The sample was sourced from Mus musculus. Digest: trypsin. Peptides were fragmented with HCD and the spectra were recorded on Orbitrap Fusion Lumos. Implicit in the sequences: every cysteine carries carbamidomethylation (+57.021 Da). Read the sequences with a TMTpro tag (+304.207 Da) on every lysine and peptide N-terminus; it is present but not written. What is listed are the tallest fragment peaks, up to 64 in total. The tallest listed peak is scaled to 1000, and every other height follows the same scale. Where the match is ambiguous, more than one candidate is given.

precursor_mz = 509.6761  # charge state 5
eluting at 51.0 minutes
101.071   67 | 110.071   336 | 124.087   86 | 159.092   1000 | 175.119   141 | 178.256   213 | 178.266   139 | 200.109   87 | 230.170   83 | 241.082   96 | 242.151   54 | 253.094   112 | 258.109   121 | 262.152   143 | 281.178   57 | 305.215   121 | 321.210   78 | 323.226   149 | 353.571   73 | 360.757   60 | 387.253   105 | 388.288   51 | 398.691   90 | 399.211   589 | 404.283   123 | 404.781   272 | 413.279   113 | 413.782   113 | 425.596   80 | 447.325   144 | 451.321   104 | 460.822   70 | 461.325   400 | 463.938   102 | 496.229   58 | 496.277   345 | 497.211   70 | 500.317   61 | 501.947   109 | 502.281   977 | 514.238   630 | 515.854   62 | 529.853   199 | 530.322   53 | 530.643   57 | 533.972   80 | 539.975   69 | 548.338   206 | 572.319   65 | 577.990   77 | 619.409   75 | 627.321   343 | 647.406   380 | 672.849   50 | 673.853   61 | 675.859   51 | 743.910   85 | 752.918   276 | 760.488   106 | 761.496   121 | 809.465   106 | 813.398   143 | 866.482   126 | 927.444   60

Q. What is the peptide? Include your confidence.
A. AKLHTDDDLNWLDHSR
Reliability: 99%

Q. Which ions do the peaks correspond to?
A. 159.092 immonium W, 502.281 b8^3+, 514.238 y4, 399.211 y3, 461.325 b3^2+, 627.321 y5, 110.071 immonium H, 752.918 b8^2+, 404.781 b2^2+, 529.853 b4^2+, 262.152 y2, 813.398 y6, 175.119 y1, 866.482 b10^2+, 305.215 tag ion, 253.094 int(DH), 809.465 b9^2+, 387.253 b5^3+, 463.938 b7^3+, 398.691 y6-NH3^2+, 200.109 y3^2+, 743.910 b8-H2O^2+, 425.596 b6^3+, 577.990 b10^3+, 353.571 b4^3+, 497.211 y4-NH3, 539.975 b9^3+, 927.444 y7, 496.229 y12^3+